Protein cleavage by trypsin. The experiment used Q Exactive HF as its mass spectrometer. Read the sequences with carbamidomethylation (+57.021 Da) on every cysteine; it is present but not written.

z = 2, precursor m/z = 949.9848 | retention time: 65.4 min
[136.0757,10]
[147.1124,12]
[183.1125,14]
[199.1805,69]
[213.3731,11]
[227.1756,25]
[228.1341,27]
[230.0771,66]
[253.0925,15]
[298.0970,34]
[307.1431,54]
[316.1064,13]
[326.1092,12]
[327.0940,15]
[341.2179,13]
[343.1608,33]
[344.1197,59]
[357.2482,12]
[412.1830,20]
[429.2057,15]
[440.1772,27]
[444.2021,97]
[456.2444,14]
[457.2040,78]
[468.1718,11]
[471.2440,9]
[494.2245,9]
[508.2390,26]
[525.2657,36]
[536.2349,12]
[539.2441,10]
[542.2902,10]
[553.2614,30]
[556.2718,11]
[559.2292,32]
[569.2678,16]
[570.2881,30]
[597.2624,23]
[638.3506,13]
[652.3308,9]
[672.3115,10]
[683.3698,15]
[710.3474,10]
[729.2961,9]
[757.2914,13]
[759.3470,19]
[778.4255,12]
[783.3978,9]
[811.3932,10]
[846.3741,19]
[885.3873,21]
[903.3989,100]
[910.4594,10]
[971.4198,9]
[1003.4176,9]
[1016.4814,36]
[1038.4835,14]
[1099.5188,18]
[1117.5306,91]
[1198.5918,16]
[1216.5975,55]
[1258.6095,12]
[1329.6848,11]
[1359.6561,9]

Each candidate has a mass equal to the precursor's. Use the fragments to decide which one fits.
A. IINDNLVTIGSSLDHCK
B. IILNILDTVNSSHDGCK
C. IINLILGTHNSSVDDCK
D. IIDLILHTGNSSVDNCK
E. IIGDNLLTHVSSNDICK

A
Matches (b and y ions) = 17 for A, 4 for B, 4 for C, 3 for D and 3 for E.

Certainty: confident
What each peak is: 147.1124 -> y1, 199.1805 -> a2, 227.1756 -> b2, 228.1341 -> internal IN, 230.0771 -> internal ND, 253.0925 -> internal DH, 298.0970 -> internal HC, 307.1431 -> y2, 341.2179 -> b3, 343.1608 -> internal IND, 344.1197 -> internal NDN, 444.2021 -> y3, 456.2444 -> b4, 457.2040 -> internal INDN, 542.2902 -> a5, 553.2614 -> b5-17, 559.2292 -> y4, 570.2881 -> b5, 672.3115 -> y5, 683.3698 -> b6, 759.3470 -> y6, 846.3741 -> y7, 885.3873 -> y8-18, 903.3989 -> y8, 1016.4814 -> y9, 1099.5188 -> y10-18, 1117.5306 -> y10, 1198.5918 -> y11-18, 1216.5975 -> y11, 1329.6848 -> y12